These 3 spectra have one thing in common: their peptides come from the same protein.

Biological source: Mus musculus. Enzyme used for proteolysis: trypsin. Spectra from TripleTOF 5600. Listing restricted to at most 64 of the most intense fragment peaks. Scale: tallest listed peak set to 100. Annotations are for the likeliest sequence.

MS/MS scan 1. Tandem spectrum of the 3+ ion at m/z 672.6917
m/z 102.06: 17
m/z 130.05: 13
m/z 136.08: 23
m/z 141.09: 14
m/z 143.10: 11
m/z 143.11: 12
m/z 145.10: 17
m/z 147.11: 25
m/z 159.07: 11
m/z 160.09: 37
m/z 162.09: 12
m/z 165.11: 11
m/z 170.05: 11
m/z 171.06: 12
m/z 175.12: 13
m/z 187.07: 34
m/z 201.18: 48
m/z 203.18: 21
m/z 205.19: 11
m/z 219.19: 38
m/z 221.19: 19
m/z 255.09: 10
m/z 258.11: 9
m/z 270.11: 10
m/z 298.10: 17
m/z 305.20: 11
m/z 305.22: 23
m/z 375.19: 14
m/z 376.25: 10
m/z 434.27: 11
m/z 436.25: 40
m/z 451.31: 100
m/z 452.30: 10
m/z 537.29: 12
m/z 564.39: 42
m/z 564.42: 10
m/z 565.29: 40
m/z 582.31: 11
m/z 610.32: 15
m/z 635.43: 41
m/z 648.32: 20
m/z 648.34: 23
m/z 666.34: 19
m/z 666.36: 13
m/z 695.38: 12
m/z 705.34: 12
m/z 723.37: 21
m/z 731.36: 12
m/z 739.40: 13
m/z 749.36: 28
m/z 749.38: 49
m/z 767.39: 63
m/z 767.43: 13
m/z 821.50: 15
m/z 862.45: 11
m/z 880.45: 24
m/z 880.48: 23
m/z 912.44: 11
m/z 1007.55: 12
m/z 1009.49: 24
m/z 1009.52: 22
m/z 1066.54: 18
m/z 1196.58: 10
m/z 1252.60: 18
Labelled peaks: y1 +K(itraq8) = 451.31; y2 +L = 564.39; y3 +A = 635.43; y5 +GE = 821.50; y7 +GE = 1007.55; b1 +(itraq8)-M = 436.25; b2 +E = 565.29; b3 +T = 666.34; b4 +T = 767.39; b5 +I = 880.48; b6 +E = 1009.52; b7 +G = 1066.54; b9 +EG = 1252.60; b3-18 = 648.34; b4-18 = 749.38; b5-18 = 862.45; a2 = 537.29; a4 = 739.40; int(EG) = 187.07; int(GEA) = 258.11
Sequence: (itraq8)-METTIEGEGEALK(itraq8)
Match confidence: near certain

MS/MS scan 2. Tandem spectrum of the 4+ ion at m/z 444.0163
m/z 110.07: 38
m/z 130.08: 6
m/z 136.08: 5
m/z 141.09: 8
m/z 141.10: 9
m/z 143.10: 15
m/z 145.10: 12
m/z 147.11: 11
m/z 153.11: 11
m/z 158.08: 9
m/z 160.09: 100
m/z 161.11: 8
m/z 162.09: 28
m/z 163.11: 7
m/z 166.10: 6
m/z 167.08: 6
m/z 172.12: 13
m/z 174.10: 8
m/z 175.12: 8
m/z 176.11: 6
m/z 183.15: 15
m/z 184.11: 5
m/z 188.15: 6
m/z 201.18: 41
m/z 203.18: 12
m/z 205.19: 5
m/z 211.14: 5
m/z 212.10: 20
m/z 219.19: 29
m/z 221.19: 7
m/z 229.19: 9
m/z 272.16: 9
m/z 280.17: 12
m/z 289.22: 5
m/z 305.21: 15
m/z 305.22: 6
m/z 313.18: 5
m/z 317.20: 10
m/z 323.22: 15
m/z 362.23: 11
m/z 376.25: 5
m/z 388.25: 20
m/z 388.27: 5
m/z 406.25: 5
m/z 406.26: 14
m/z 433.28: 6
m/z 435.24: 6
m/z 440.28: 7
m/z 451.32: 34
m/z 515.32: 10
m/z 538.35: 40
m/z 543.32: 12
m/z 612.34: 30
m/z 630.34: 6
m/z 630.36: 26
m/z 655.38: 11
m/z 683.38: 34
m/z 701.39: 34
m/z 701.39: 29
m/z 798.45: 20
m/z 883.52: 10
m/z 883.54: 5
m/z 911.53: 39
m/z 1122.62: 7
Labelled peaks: y1 +K(itraq8) = 451.32; y2 +S = 538.35; b1 +(itraq8)-T = 406.26; b2 +H = 543.32; b2^2+ = 272.16; b3 +S = 630.36; b4 +A = 701.39; b5 +P = 798.45; b6 +L = 911.53; b8 +PN = 1122.62; b3-18 = 612.34; b4-18 = 683.38; a2 = 515.32; Imm-H = 110.07
Sequence: (itraq8)-THSAPLPNISK(itraq8)
Match confidence: near certain

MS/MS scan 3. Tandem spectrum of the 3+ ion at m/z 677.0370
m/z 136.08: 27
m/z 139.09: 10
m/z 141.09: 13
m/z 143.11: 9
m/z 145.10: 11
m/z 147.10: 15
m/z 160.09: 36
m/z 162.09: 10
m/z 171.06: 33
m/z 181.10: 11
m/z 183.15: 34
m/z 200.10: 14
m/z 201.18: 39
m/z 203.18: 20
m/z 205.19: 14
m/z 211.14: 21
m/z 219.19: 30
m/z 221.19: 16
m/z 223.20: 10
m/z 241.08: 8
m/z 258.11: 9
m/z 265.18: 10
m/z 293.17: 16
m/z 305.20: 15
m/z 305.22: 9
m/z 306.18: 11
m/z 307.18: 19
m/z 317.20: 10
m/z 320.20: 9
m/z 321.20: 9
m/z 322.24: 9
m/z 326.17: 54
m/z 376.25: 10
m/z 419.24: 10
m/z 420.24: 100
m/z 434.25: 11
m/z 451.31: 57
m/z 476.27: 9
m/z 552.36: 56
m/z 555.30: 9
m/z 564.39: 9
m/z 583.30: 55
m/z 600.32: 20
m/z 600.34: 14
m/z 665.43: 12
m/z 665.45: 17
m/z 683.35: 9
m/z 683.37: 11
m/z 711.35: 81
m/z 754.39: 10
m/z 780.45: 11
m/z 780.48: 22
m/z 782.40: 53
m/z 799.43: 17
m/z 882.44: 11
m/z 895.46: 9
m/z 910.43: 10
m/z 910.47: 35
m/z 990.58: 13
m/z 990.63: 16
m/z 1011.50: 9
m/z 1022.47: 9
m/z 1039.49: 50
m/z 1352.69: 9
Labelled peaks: y2 +TK(itraq8) = 552.36; y3 +L = 665.45; y4 +D = 780.48; y6 +PL = 990.63; b1 +(itraq8)-D = 420.24; b2 +Y = 583.30; b3 +Q = 711.35; b4 +A = 782.40; b5 +Q = 910.47; b6 +E = 1039.49; b6-17 = 1022.47; a2 = 555.30; a3 = 683.37; a6 = 1011.50; int(PL-28) = 183.15; int(QA) = 200.10; int(PL) = 211.14; Imm-Y = 136.08
Sequence: (itraq8)-DYQAQEPLDLTK(itraq8)
Match confidence: near certain

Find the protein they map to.
Cordon-bleu protein-like 1 (Cobll1, Q3UMF0).

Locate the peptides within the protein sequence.
DYQAQEPLDLTK (236-247), METTIEGEGEALK (622-634), THSAPLPNISK (1005-1015).

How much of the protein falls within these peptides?
Of 1273 residues, they cover 36 (3%).